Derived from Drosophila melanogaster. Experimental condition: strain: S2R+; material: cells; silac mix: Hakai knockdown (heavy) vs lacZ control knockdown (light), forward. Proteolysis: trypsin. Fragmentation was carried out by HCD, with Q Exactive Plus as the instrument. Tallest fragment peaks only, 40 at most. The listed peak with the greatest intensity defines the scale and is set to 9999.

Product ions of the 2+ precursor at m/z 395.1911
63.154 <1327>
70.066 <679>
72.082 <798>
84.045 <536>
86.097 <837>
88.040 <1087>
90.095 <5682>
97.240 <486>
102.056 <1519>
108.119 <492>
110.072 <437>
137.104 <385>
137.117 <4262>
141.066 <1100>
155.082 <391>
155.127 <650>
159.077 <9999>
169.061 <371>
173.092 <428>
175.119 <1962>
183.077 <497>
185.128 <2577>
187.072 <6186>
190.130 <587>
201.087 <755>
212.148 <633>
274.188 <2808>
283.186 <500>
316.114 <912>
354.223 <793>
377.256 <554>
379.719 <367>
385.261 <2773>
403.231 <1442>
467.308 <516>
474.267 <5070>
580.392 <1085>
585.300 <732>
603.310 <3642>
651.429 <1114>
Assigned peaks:
- 175.119: y1 +R
- 274.188: y2 +V
- 403.231: y3 +E
- 474.267: y4 +A
- 603.310: y5 +E
- 187.072: b2 +DA
- 316.114: b3 +E
- 585.300: y5-H2O
- 169.061: b2-H2O
- 88.040: a1
- 159.077: a2
- 173.092: int AE-CO
- 183.077: int AE-H2O
- 201.087: int AE
- 72.082: imm V
- 84.045: imm E-H2O
- 102.056: imm E
Proposed sequence: DAEAEVR
Estimated probability: 99%
PTMs: none
Theoretical neutral mass: 788.3664 Da
Error: +1.5 ppm
Explained intensity: 58%
Bond coverage: 5 of 6
Protein: Serine/threonine-protein phosphatase PP2A 65 kDa regulatory subunit (Pp2A-29B, P36179)
Position in protein: 295-301
Organism: Drosophila melanogaster
Measured neutral mass: 788.368 Da
Order not shown by the fragments: D1-A2